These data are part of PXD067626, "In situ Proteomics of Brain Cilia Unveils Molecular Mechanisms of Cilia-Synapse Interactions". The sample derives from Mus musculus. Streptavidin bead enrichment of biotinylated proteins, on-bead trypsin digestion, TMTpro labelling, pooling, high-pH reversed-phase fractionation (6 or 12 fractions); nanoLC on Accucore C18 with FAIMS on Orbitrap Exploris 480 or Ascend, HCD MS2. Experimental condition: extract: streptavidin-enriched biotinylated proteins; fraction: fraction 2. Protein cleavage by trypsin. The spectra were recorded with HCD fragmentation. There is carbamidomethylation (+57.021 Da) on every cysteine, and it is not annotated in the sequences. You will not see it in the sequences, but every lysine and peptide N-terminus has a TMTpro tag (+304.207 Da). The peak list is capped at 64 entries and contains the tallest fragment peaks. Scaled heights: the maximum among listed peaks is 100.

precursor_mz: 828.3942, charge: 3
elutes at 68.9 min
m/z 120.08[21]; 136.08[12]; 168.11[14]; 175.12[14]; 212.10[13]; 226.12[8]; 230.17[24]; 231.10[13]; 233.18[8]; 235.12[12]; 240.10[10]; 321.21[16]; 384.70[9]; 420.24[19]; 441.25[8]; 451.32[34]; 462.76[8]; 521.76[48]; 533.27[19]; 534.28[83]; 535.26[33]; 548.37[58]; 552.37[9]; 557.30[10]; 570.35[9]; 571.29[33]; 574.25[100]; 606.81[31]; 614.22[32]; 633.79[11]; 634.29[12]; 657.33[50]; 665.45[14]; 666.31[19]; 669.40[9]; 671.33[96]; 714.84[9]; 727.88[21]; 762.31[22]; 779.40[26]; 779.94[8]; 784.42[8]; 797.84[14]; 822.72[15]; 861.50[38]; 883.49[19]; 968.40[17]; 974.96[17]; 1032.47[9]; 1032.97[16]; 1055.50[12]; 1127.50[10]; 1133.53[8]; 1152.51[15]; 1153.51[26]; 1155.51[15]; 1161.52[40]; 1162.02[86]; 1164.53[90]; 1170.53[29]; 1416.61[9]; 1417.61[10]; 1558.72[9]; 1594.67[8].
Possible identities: not identified